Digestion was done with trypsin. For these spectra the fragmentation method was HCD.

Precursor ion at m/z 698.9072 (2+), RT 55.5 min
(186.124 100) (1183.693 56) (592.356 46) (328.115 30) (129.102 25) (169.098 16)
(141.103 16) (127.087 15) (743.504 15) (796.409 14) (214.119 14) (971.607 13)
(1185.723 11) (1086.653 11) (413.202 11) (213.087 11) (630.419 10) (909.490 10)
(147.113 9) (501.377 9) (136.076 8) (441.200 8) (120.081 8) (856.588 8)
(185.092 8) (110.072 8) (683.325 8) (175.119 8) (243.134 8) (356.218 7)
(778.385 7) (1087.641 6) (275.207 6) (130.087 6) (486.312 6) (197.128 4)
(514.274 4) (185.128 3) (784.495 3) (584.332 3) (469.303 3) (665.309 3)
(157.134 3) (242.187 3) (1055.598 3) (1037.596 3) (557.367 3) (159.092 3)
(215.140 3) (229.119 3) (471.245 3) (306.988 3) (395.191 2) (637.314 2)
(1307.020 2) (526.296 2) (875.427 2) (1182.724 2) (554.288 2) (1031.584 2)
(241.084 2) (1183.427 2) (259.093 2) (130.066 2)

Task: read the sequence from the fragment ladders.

From precursor m/z 698.9072 and charge 2+, the neutral mass comes to 1395.800 Da.

For the y series, read from the C-terminus and start from water plus a proton (19.018):
y1 147.113: +128.095 = K
y2 275.207: +128.094 = K
y4 501.377: +226.170 = a gap consistent with L/I + L/I
y5 630.419: +129.042 = a gap consistent with E
y6 743.504: +113.085 = L/I
y7 856.588: +113.084 = L/I
y8 971.607: +115.019 = D
y9 1086.653: +115.046 = D
y10 1183.693: +97.040 = P
MH+ minus the last y ion: 213.11 = a gap that could be G + R, or N + V

Reading, N- to C-terminus: <gap 213.11>PDDLL<gap 129.042><gap 226.170>KK (unresolved stretches are given as masses). L is written for L/I.

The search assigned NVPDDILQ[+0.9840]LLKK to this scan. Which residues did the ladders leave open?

The gap of 213.11 is NV, calculated 213.111.
The gap of 129.042 is Q[+0.9840], calculated 129.043.
The gap of 226.170 is LL, calculated 226.168.
Total: 1395.797 Da calculated, 1395.800 Da from the precursor.

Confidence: almost certain, 99%
Assignments: [(129.10, "y1-H2O"), (130.09, "y1-NH3"), (147.11, "y1"), (185.09, "internal-PD-CO"), (186.12, "a2"), (197.13, "internal-VP"), (213.09, "internal-PD"), (214.12, "b2"), (215.14, "internal-LQ[+0.9840]-CO"), (229.12, "internal-DI"), (242.19, "internal-LK"), (243.13, "internal-LQ[+0.9840]"), (275.21, "y2"), (328.12, "internal-PDD"), (356.22, "internal-ILQ[+0.9840]"), (441.20, "internal-PDDI"), (469.30, "internal-ILQ[+0.9840]L"), (471.25, "internal-DILQ[+0.9840]"), (486.31, "y8²⁺"), (501.38, "y4"), (592.36, "y10²⁺"), (630.42, "y5"), (683.33, "internal-PDDILQ[+0.9840]"), (743.50, "y6"), (856.59, "y7"), (971.61, "y8"), (1086.65, "y9"), (1183.69, "y10")]